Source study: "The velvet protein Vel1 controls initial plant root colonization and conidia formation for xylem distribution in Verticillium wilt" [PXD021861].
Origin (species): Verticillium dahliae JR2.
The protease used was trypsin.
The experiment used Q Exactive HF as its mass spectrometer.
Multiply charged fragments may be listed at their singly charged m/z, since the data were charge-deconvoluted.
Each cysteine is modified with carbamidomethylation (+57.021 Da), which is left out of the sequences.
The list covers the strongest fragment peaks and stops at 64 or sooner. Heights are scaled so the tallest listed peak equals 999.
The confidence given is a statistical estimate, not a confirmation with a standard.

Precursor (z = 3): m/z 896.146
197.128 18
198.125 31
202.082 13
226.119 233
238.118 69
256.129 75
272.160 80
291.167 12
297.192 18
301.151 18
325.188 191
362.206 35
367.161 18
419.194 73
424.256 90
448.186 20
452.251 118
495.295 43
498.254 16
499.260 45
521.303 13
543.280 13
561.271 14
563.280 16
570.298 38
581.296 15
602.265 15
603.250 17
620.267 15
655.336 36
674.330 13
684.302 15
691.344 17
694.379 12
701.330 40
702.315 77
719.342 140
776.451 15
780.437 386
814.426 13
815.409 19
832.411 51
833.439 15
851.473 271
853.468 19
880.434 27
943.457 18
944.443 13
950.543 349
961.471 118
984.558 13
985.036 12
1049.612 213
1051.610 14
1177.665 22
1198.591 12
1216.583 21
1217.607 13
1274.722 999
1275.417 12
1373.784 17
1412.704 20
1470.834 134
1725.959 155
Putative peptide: SALM(+15.99)SNVIEPASPVPQVVAPLAHAGSK, almost certain, 99%
Molecular formula: C118H196N32O37S | Monoisotopic mass: 2685.4160 Da | Share of listed intensity explained: 94% | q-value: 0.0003 | Precursor neutral mass: 2685.416 Da | Order not shown by the fragments: S1-L3, S5-N6, P10-S12, P20-L21, G25-K27
Fragment ions:
int PV	197.128
int PQ-CO	198.125
int SN	202.082
int PQ	226.119
int PAS-H2O	238.118
int PAS	256.129
b3	272.160
y3	291.167
int SNV	301.151
int VPQ	325.188
y4	362.206
b4	419.194
int VPQV	424.256
int M(+15.99)SNV	448.186
int PASPV	452.251
int PQVVA	495.295
y5	499.260
int PVPQV	521.303
y6	570.298
b6-H2O	602.265
b6-NH3	603.250
b6	620.267
b7-CH4SO	655.336
a7	691.344
b7-H2O	701.330
b7-NH3	702.315
b7	719.342
y8	780.437
b8-H2O	814.426
b8-NH3	815.409
b8	832.411
y9	851.473
b9-H2O	943.457
b9-NH3	944.443
y10	950.543
b9	961.471
y20(2+)	984.558
y11	1049.612
y12	1177.665
b12-H2O	1198.591
b12	1216.583
y13	1274.722
y14	1373.784
b14	1412.704
y15	1470.834
y18	1725.959